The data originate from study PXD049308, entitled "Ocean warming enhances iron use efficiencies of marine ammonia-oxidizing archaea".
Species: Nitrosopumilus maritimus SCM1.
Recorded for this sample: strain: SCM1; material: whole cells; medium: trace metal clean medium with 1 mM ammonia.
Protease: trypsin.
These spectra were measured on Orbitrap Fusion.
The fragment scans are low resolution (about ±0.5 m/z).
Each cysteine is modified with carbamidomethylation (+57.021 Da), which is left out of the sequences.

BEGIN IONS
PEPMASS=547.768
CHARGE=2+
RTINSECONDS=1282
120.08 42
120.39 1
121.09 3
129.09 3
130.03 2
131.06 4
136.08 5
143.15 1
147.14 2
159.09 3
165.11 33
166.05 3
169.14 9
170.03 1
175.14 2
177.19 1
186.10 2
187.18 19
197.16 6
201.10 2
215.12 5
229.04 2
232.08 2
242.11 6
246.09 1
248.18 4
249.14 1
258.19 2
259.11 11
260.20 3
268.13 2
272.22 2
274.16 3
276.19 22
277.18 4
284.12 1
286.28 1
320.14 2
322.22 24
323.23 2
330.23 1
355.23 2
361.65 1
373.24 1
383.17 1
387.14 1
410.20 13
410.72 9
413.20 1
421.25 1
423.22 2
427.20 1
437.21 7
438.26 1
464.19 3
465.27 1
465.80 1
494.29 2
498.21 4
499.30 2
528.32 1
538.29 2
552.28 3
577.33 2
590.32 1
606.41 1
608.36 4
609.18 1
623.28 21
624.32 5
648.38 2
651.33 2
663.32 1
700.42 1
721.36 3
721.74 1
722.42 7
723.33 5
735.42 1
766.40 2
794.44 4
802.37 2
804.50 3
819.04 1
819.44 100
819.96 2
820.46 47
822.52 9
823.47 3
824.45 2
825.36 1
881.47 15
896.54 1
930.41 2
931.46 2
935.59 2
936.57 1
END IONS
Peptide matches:
1) FQPVADDFR | 99%
Mods: none; Theoretical neutral mass: 1093.5193 Da; Share of listed intensity explained: 40%; Backbone bonds with an ion: 7 of 8; Protein: Phosphate uptake regulator, PhoU (Nmar_0484, A9A194); Observed mass: 1093.521 Da
Fragment annotation:
* 175.14 = y1 +R
* 322.22 = y2 +F
* 437.21 = y3 +D
* 552.28 = y4 +D
* 623.28 = y5 +A
* 722.42 = y6 +V
* 819.44 = y7 +P
* 410.20 = y7++
* 276.19 = b2 +FQ
* 930.41 = y8-NH3
* 259.11 = b2-NH3
* 248.18 = a2
* 438.26 = y3 isotope
* 624.32 = y5 isotope
* 723.33 = y6 isotope